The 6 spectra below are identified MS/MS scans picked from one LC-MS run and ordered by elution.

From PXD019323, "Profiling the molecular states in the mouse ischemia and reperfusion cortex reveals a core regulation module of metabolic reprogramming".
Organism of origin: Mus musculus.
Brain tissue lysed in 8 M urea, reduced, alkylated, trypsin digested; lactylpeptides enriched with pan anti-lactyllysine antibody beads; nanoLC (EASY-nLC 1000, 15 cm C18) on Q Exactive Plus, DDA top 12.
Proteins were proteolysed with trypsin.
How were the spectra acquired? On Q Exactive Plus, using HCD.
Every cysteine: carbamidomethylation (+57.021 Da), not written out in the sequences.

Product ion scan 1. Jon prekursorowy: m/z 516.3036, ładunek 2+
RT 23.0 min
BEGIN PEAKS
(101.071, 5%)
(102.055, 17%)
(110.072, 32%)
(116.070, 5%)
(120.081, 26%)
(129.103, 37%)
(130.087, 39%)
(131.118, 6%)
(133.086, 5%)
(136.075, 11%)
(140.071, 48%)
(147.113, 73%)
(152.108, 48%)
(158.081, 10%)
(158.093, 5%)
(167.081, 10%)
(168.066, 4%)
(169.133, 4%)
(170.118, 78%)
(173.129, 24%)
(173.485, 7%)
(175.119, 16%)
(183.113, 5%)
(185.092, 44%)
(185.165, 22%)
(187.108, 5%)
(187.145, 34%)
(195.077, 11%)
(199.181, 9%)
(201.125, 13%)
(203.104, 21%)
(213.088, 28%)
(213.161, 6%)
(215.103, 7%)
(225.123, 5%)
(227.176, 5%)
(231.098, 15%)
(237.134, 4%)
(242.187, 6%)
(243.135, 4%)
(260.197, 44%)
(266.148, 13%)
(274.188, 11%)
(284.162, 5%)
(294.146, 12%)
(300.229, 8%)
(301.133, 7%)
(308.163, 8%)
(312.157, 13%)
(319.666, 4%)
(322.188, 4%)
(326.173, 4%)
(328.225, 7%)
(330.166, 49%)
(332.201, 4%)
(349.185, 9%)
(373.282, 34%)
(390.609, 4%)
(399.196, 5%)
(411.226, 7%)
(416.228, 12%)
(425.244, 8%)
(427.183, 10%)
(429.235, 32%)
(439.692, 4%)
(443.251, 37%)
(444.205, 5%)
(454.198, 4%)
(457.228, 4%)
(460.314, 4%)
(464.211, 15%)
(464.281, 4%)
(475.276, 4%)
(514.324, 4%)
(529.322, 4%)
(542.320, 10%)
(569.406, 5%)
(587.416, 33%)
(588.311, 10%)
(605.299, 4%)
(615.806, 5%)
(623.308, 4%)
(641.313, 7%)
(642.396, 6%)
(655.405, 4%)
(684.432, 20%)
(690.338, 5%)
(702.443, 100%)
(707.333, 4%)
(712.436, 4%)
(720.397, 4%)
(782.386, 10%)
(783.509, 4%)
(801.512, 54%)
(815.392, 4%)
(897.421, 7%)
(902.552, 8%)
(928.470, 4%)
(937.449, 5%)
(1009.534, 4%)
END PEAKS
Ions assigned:
y(1) 147.113
y(2) 260.197
y(3) 373.282
y(4) 587.416
y(5) 702.443
y(6) 801.512
y(7) 902.552
b(2) 231.098
b(3) 330.166
b(7)^2 443.251
y(1)-H2O 129.103
y(1)-NH3 130.087
y(2)-H2O 242.187
y(4)-H2O 569.406
y(5)-H2O 684.432
b(2)-H2O 213.088
b(3)-H2O 312.157
b(4)-H2O 427.183
b(5)-H2O 641.313
a(1) 102.055
a(2) 203.104
TV-CO internal 173.129
TV-H2O internal 183.113
VD-CO internal 187.108
LL-CO internal 199.181
TV internal 201.125
VD internal 215.103
LL internal 227.176
K[hydroxyisobutyryl]L-CO internal 300.229
K[hydroxyisobutyryl]L internal 328.225
VDK[hydroxyisobutyryl] internal 429.235
VDK[hydroxyisobutyryl]L internal 542.320
Candidate peptides:
* ETVDK[hydroxyisobutyryl]LLK: 90%
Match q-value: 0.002

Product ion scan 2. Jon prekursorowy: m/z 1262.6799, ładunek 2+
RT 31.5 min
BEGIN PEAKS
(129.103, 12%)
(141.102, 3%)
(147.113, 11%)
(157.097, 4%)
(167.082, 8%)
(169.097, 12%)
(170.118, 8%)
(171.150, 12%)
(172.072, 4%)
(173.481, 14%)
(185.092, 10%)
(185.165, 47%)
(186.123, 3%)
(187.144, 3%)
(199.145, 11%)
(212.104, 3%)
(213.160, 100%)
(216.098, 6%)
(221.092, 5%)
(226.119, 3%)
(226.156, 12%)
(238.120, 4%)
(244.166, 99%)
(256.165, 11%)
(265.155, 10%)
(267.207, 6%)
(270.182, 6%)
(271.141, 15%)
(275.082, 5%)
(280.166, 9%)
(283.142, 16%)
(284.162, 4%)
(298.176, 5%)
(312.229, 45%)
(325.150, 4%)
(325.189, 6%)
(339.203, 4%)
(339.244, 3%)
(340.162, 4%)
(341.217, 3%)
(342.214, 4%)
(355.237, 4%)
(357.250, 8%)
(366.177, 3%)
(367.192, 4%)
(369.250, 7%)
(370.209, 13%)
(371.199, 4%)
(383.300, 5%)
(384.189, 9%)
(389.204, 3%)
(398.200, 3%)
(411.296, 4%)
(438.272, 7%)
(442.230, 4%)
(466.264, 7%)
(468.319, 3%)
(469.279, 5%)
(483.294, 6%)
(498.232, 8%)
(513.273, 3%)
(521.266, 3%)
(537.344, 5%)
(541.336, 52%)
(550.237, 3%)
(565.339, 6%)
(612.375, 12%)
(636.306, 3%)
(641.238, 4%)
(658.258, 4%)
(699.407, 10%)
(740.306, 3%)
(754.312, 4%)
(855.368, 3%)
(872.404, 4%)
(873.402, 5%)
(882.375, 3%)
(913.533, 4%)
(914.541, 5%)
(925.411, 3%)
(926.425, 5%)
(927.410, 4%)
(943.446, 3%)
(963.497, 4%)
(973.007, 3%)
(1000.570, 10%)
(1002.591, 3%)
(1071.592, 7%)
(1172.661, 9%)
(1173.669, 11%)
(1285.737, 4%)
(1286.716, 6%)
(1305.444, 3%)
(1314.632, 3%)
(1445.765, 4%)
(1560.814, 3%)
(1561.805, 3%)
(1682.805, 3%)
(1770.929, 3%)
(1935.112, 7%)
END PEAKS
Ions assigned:
y(1) 147.113
y(2) 244.166
y(3) 357.250
y(5) 541.336
y(6) 612.375
y(7) 699.407
y(8) 913.533
y(9) 1000.570
y(11) 1172.661
y(12) 1285.737
y(13) 1445.765
b(2) 213.160
b(3) 312.229
b(4) 411.296
b(5) 468.319
y(1)-H2O 129.103
y(2)-H2O 226.156
y(18)-NH3^2 963.497
b(6)-NH3 565.339
a(2) 185.165
a(4) 383.300
PA-CO internal 141.102
VG internal 157.097
PS-H2O internal 167.082
PA internal 169.097
VV-CO internal 171.150
GN internal 172.072
PS internal 185.092
VV internal 199.145
NP internal 212.104
NT internal 216.098
VVG internal 256.165
VGN internal 271.141
NC internal 275.082
PSI-H2O internal 280.166
NPA internal 283.142
PSI internal 298.176
GNPA internal 340.162
IVVG internal 369.250
VVGN internal 370.209
PANT internal 384.189
SK[hydroxyisobutyryl]S internal 389.204
PANTN internal 498.232
y(11) 13C 1173.669
Candidate peptides:
* VIVVGNPANTNCLTASK[hydroxyisobutyryl]SAPSIPK: 90%
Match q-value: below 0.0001

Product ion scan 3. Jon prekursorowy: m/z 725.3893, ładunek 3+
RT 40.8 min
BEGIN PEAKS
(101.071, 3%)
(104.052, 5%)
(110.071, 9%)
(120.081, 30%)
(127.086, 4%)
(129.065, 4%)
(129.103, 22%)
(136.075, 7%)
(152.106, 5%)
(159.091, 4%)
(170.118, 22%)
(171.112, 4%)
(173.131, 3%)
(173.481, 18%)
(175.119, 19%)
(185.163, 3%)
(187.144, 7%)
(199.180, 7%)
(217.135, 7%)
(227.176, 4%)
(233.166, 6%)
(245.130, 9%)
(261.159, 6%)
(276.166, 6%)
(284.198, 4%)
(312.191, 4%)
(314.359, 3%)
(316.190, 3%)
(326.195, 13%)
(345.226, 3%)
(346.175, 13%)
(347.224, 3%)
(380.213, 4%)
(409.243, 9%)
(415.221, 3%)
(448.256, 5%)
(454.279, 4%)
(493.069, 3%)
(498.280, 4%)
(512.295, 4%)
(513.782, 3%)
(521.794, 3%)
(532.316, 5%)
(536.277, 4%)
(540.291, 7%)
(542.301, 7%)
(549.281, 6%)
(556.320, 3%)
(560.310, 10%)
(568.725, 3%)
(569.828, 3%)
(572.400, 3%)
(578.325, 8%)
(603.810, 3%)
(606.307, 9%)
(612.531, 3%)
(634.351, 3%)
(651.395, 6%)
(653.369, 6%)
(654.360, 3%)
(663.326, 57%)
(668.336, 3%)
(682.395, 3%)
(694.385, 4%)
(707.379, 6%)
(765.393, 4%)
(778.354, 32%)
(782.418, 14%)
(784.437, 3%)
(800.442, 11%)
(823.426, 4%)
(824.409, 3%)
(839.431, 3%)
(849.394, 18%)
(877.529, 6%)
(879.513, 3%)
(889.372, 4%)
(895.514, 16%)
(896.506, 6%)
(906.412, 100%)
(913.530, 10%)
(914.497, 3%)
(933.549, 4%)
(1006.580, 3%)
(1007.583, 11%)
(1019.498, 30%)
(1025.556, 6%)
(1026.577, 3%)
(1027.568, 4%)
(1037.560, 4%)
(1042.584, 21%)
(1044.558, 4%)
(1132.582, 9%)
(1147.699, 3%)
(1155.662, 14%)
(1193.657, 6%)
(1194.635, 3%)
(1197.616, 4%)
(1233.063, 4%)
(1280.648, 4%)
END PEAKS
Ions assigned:
y(1) 175.119
y(2) 276.166
y(4) 549.281
y(5) 606.307
y(6) 663.326
y(7) 778.354
y(8) 849.394
y(9) 906.412
y(10) 1019.498
y(11) 1132.582
b(5) 651.395
b(5)^2 326.195
b(6) 782.418
b(7) 895.514
b(7)^2 448.256
b(8) 1042.584
b(8)^2 521.794
b(9) 1155.662
b(9)^2 578.325
y(9)-NH3 889.372
b(5)-NH3 634.351
b(6)-NH3 765.393
b(8)-NH3 1025.556
b(9)-NH3^2 569.828
GA-CO internal 101.071
GA internal 129.065
LG internal 171.112
LL-CO internal 199.180
LL internal 227.176
LF-CO internal 233.166
LF internal 261.159
LLG internal 284.198
PK[hydroxyisobutyryl] internal 312.191
PPK[hydroxyisobutyryl] internal 409.243
PK[hydroxyisobutyryl]ML internal 556.320
PPK[hydroxyisobutyryl]ML internal 653.369
PPK[hydroxyisobutyryl]MLF internal 800.442
Imm-M 104.052
Imm-F 120.081
Candidate peptides:
* KNPPK[hydroxyisobutyryl]MLFLLGADGGCITR: 90%
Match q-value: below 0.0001

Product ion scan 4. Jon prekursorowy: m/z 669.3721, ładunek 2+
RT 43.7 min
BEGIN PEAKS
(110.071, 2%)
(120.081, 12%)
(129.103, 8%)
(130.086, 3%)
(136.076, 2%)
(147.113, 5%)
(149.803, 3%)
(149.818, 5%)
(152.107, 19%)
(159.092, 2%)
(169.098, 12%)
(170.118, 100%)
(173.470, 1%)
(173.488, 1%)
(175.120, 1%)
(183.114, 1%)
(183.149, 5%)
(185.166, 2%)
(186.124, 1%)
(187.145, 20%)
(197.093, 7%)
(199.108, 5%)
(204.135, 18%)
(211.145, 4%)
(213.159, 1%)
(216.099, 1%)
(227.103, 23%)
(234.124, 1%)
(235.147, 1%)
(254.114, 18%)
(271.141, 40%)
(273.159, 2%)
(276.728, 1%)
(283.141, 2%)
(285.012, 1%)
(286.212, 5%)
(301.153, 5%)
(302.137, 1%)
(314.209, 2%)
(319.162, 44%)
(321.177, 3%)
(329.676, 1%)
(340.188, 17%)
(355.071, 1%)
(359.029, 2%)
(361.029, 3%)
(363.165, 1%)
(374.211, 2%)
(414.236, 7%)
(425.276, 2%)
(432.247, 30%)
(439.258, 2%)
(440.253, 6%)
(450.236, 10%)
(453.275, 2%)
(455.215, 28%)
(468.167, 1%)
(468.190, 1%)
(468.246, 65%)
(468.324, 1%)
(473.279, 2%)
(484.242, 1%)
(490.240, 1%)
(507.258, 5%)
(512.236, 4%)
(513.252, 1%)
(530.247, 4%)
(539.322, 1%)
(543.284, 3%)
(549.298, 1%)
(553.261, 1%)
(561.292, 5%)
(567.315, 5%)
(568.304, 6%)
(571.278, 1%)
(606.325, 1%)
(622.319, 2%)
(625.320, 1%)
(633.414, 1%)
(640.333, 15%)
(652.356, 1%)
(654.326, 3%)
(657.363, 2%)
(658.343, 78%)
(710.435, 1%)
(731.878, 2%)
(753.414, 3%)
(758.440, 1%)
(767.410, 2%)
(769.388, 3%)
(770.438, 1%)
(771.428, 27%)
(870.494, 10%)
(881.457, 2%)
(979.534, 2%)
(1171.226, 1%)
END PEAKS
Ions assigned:
y(1) 147.113
y(3) 321.177
y(4) 468.246
y(5) 567.315
b(2) 216.099
b(5) 658.343
b(5)^2 329.676
b(6) 771.428
b(7) 870.494
y(1)-H2O 129.103
y(1)-NH3 130.086
y(4)-H2O 450.236
b(5)-H2O 640.333
b(6)-H2O 753.414
Imm-F 120.081
Candidate peptides:
* TNK[Lactyl]ELLVFSSK: 85%

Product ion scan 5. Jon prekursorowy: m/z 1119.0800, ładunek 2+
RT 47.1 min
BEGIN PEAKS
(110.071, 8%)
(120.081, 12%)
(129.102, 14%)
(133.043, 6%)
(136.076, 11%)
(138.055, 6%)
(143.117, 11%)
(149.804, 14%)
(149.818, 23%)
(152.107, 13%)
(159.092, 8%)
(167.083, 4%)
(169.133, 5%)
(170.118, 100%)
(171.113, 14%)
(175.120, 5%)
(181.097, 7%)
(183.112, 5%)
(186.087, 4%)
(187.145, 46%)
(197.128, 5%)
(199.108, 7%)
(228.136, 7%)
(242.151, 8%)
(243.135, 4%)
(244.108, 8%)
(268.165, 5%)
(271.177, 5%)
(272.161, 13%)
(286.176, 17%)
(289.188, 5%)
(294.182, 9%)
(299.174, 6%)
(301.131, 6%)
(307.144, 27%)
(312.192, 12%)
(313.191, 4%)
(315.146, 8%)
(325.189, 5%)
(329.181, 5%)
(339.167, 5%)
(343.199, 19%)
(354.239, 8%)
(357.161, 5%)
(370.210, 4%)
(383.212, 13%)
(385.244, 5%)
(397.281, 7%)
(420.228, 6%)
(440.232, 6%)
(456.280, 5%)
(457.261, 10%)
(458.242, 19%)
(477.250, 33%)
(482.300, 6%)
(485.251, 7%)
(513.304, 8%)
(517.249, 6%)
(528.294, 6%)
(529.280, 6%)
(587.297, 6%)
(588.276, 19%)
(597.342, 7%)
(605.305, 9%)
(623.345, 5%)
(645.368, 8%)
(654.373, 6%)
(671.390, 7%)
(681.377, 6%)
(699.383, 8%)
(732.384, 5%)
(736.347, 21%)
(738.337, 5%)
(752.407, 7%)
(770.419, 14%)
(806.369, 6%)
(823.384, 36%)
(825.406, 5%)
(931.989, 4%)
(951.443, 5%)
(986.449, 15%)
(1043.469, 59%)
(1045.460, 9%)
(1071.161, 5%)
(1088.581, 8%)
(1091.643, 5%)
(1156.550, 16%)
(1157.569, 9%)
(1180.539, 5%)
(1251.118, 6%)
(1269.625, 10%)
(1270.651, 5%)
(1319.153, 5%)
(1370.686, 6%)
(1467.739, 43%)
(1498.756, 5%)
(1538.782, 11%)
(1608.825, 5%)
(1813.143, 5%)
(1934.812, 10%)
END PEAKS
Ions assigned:
y(2) 307.144
y(3) 420.228
y(4) 477.250
y(5) 605.305
y(6) 736.347
y(7) 823.384
y(8) 986.449
y(9) 1043.469
y(10) 1156.550
y(11) 1269.625
y(12) 1370.686
y(13) 1467.739
y(14) 1538.782
b(2) 171.113
b(3) 242.151
b(4) 456.280
b(5) 513.304
b(6) 699.383
b(7) 770.419
y(1)-H2O 129.102
y(5)-NH3 588.276
b(6)-H2O 681.377
b(7)-H2O 752.407
a(2) 143.117
a(6) 671.390
PTL-H2O internal 294.182
QGL internal 299.174
PTL internal 312.192
GWA internal 315.146
AK[hydroxyisobutyryl]G internal 343.199
TLIG internal 385.244
K[hydroxyisobutyryl]GW internal 458.242
PTLIG internal 482.300
AK[hydroxyisobutyryl]GW internal 529.280
Imm-C(cam) 133.043
Imm-Y 136.076
Imm-W 159.092
Candidate peptides:
* GLAK[hydroxyisobutyryl]GWAPTLIGYSMQGLCK: 90%
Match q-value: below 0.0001

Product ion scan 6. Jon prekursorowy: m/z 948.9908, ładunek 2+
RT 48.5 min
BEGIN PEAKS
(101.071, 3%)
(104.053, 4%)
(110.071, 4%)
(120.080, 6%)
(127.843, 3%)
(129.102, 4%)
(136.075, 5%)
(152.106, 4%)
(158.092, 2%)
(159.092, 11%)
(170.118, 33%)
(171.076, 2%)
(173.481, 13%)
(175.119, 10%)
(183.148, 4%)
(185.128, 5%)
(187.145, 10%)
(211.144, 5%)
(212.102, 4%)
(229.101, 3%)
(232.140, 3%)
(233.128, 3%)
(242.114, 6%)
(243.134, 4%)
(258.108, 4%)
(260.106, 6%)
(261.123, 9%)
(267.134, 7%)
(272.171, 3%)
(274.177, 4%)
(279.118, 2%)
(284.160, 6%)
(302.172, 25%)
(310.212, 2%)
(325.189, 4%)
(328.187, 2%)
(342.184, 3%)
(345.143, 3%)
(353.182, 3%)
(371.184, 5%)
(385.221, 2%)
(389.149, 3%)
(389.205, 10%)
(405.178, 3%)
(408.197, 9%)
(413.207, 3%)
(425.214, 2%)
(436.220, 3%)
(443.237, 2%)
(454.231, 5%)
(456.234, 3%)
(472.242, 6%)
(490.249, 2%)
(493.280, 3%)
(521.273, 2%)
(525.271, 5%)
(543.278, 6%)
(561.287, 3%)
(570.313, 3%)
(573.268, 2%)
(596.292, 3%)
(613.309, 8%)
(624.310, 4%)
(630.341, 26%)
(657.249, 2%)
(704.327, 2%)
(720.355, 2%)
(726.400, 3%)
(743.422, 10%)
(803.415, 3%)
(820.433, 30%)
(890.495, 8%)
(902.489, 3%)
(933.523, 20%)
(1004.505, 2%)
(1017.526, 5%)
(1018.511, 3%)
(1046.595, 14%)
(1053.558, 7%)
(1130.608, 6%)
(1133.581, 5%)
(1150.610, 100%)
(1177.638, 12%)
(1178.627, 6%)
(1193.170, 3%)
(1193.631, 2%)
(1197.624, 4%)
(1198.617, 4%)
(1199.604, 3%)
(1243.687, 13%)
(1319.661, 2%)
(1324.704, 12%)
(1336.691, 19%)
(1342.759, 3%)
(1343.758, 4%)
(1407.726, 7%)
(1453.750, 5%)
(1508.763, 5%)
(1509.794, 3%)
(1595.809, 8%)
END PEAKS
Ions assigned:
y(1) 175.119
y(5) 630.341
y(6) 743.422
y(7) 890.495
y(8) 1053.558
y(9) 1150.610
y(10) 1336.691
y(11) 1407.726
y(12) 1508.763
y(13) 1595.809
b(2) 302.172
b(3) 389.205
b(4) 490.249
b(5) 561.287
y(1)-NH3 158.092
y(3)-NH3 385.221
y(5)-NH3 613.309
y(6)-NH3 726.400
y(9)-NH3 1133.581
y(10)-NH3 1319.661
b(2)-H2O 284.160
b(4)-H2O 472.242
b(5)-H2O 543.278
a(2) 274.177
LP-CO internal 183.148
LP internal 211.144
PM internal 229.101
PY-CO internal 233.128
PY internal 261.123
LPM internal 342.184
PYFL internal 521.273
Imm-M 104.053
Imm-F 120.080
Imm-Y 136.075
Imm-W 159.092
Candidate peptides:
* SK[hydroxyisobutyryl]STAWPYFLPMLNR: 90%
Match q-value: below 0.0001